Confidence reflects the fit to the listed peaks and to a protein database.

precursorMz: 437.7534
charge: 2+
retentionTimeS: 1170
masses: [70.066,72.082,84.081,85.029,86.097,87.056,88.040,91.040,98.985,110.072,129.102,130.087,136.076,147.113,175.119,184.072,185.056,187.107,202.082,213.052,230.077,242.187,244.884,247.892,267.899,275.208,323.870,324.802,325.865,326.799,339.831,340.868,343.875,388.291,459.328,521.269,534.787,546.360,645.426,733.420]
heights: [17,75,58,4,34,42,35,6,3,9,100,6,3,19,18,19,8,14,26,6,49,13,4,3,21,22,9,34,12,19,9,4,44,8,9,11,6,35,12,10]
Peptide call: NDVSALKK
Estimated probability: 99%
Bonds covered: 6 of 7
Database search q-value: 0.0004
Order not fixed by the main ion series: N1-D2
Assigned peaks:
mz,ion
72.08,immonium V
84.08,immonium K-NH3
86.10,immonium L/I
87.06,a1
88.04,immonium D
129.10,y1-H2O
130.09,y1-NH3
147.11,y1
187.11,int VS
202.08,a2
213.05,b2-NH3
230.08,b2
242.19,int LK
275.21,y2
388.29,y3
459.33,y4
546.36,y5
645.43,y6

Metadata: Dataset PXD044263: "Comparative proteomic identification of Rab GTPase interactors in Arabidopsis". The sample was obtained from Arabidopsis thaliana. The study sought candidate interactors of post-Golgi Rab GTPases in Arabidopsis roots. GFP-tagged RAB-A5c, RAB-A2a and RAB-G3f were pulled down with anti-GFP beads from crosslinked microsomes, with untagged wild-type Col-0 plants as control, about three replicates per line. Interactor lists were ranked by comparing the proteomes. Sample details: strain: Col-0; material: roots; treatment: naphthyl acetic acid; dose: 5 µM; time: 3 days after treatment (17 days growth); medium: 0.3x Murashige and Skoog, 1% sucrose, liquid; extract: anti-GFP co-immunoprecipitation of crosslinked microsomes. The digest was prepared with trypsin. Instrument: Q Exactive.